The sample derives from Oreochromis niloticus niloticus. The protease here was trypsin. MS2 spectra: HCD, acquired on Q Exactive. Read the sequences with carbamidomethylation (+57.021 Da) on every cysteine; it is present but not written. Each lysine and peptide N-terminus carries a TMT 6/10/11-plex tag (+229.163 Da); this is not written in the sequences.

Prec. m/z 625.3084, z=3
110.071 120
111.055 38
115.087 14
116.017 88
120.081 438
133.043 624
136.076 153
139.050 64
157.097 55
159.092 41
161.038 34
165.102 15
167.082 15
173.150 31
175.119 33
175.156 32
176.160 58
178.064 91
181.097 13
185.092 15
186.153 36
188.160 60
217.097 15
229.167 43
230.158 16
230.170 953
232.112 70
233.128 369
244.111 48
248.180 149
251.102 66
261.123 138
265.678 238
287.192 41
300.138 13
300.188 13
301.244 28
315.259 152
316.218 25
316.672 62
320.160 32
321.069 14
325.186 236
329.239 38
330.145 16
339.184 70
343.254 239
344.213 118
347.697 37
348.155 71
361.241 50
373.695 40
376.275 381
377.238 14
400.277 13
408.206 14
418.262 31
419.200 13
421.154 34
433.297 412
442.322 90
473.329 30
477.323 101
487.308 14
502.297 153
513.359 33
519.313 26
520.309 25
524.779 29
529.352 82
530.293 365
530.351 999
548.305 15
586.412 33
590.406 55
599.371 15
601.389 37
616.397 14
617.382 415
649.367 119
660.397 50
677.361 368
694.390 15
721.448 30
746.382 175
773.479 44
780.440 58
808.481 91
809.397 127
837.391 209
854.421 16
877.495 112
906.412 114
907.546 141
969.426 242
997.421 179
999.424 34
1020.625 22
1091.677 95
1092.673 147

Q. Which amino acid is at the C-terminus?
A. K (lysine).

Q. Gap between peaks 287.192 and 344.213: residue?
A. That is a gap of 57.021, so it matches glycine (G) (residue mass 57.021).

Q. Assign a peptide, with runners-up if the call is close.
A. GGWFCCPYSPGK
Posterior probability: 99%

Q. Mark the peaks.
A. 530.351 -> y3; 230.170 -> whole tag; 133.043 -> immonium C(cam); 120.081 -> immonium F; 617.382 -> y4; 433.297 -> y2; 376.275 -> y1; 233.128 -> int PY-CO; 677.361 -> b4; 530.293 -> b3; 969.426 -> a6; 265.678 -> y3²⁺; 837.391 -> b5; 997.421 -> b6; 136.076 -> immonium Y; 502.297 -> a3; 261.123 -> int PY; 809.397 -> a5; 649.367 -> a4; 344.213 -> b2; 877.495 -> y6; 348.155 -> int PYS; 251.102 -> int YS; 780.440 -> y5; 157.097 -> int SP-CO; 287.192 -> b1; 159.092 -> immonium W; 421.154 -> int CPY; 316.218 -> a2; 330.145 -> int PYS-H2O; 599.371 -> y4-H2O; 167.082 -> int SP-H2O; 185.092 -> int SP; 321.069 -> int CC; 300.188 -> y4-H2O²⁺

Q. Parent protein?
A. Granulins (LOC100693478, A0A669D3E3), residues 142 to 153 (other genes whose proteins hold it: 1).

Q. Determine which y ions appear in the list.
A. y1, y2, y3, y4, y5 and y6.

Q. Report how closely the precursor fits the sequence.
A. A theoretical m/z of 625.3092 puts the error at -1.2 ppm.

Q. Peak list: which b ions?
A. b1, b2, b3, b4, b5 and b6.